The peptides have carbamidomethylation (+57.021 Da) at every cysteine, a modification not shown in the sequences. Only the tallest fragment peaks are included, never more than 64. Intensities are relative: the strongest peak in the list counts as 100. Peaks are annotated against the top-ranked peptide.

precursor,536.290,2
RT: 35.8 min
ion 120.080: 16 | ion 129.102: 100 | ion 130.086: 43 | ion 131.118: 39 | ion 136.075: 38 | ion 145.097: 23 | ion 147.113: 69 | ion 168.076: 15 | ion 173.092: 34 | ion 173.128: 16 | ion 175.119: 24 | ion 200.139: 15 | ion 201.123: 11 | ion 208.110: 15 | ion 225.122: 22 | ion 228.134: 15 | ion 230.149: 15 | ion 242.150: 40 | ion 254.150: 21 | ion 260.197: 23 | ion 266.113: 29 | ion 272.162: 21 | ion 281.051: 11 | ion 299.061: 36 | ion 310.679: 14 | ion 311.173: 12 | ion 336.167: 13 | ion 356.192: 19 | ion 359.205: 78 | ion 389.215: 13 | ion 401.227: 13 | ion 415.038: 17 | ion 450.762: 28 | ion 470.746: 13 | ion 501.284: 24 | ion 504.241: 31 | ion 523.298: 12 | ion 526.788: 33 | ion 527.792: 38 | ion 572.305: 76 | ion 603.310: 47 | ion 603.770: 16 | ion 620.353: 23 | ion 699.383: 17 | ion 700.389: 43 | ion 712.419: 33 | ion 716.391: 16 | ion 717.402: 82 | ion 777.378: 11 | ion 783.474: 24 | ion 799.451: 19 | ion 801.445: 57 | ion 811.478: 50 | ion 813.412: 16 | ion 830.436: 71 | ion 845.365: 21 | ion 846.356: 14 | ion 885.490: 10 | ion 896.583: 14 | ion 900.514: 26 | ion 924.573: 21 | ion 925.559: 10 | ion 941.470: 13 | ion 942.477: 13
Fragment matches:
- 147.11: y1 +K
- 389.22: y3 +NQ
- 504.24: y4 +D
- 603.31: y5 +V
- 716.39: y6 +I
- 830.44: y7 +N
- 242.15: b2 +LQ
- 356.19: b3 +N
- 129.10: y1-H2O
- 130.09: y1-NH3
- 813.41: y7-NH3
- 941.47: y8-NH3
- 470.75: y8-H2O²⁺
- 225.12: b2-NH3
- 942.48: y8-NH3 isotope
Likeliest peptide: LQNIVDNQK (confidence 99%)
Modified residues: none
Molecular formula: C45H78N14O16
Theoretical neutral mass: 1070.5720 Da
Explained intensity: 29%
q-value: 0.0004
Source protein: Kinetochore protein NDC80 (Ndc80, G3HXF9)
Residues: 352-360
Observed mass: 1070.565 Da
Order not shown by the fragments: L1-Q2, N7-Q8

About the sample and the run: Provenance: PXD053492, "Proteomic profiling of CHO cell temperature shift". Taxon: Cricetulus griseus. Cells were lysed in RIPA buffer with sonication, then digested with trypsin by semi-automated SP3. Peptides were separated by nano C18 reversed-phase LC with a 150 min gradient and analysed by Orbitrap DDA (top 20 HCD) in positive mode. Recorded for this sample: strain: CHO-K1 (monoclonal antibody producing); material: cells; medium: SFM-II; treatment: 37 °C (no shift). Digestion: trypsin. The instrument was Orbitrap Eclipse, and the fragmentation method was HCD.